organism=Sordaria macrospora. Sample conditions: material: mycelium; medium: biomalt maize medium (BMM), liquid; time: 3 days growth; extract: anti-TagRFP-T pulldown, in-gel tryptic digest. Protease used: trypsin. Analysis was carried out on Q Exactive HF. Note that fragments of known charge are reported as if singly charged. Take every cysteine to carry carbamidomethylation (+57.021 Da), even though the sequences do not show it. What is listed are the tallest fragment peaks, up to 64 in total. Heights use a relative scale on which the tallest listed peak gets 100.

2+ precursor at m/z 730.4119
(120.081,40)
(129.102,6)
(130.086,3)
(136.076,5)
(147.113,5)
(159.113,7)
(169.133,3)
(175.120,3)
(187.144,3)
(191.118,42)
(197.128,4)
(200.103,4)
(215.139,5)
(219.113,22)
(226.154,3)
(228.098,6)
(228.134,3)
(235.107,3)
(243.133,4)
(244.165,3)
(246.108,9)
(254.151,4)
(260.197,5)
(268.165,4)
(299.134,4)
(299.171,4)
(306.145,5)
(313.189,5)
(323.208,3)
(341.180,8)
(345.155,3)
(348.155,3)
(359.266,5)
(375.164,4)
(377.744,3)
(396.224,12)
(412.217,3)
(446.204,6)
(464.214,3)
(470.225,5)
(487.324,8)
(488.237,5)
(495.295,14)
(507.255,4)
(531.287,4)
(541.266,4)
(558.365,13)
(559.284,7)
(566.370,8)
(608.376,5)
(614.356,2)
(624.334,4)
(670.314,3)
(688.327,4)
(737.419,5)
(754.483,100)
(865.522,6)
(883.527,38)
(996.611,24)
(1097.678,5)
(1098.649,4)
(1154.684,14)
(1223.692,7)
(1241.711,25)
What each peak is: y1+ 147.113, y2+ 260.197, y3+ 359.266, y4+ 487.324, y5+ 558.365, y7+ 754.483, y7++ 377.744, y8+ 883.527, y9+ 996.611, y11+ 1154.684, y12+ 1241.711, b2+ 219.113, b3+ 306.145, b5+ 464.214, y1-H2O+ 129.102, y1-NH3+ 130.086, y8-H2O+ 865.522, y12-H2O+ 1223.692, b4-H2O+ 345.155, b5-H2O+ 446.204, b6-H2O+ 559.284, b7-H2O+ 688.327, a2+ 191.118, int PV-CO 169.133, int TL-CO 187.144, int PV 197.128, int AQ 200.103, int TL 215.139, int SGT-H2O 228.098, int QV 228.134, int FS 235.107, int LE 243.133, int SGT 246.108, int PVA 268.165, int VAQ 299.171, int PVAQ 396.224, int PVAQV 495.295, int PVAQVL 608.376, Imm-F 120.081
Proposed sequence: AFSGTLEPVAQVLK
Assignment confidence: 99%
Chemical formula: C67H110N16O20 | Monoisotopic mass: 1458.8082 Da | Precursor mass error: +0.7 ppm | Share of listed intensity explained: 82% | From protein: non-chaperonin molecular chaperone ATPase (SMACR_04972, A0A8S8ZGD3) | Taxon: Sordaria macrospora | Precursor neutral mass: 1458.809 Da